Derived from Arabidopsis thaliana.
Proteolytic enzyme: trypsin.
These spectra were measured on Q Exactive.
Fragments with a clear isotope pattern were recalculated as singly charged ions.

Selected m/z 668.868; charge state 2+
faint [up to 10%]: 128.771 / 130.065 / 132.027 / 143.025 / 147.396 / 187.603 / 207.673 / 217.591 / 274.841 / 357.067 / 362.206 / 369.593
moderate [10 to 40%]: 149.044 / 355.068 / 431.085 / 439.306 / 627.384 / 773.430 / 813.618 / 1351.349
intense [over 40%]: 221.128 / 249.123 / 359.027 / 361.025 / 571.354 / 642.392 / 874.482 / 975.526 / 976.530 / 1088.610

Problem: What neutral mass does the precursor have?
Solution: First m/z − 1.00728, then × 2: 1335.721 Da.

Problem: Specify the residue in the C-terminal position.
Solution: Arginine (R).

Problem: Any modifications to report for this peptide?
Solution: No.

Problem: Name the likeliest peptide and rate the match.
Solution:
#1 TFLTTMAPVISR (prob. 99%)

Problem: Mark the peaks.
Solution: 571.354 (y5); 642.392 (y6); 773.430 (y7); 874.482 (y8); 975.526 (y9); 1088.610 (y10); 249.123 (b2); 362.206 (b3); 221.128 (a2)

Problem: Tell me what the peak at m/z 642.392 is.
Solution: What appears at m/z 642.392 is y6, namely the last 6 residues (APVISR), charge 1+.